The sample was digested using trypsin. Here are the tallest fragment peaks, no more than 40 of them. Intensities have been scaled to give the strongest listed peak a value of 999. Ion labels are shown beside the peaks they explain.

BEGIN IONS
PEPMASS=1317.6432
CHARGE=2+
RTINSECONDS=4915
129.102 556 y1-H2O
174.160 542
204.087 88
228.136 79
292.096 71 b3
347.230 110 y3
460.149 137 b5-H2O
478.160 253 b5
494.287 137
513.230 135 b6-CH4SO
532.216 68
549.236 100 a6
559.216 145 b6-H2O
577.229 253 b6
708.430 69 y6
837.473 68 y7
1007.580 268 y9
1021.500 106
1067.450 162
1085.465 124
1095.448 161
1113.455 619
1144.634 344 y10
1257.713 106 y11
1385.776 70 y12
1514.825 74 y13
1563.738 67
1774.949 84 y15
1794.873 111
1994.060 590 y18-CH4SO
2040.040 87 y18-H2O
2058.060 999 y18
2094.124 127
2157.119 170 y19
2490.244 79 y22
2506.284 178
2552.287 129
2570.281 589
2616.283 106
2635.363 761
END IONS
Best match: GSM[+15.9949]ADVPADLM[+15.9949]EQIHGLETLFTVK
ID confidence: confident
Calculated monoisotopic mass: 2633.2717 Da
Precursor mass error: +0.1 ppm
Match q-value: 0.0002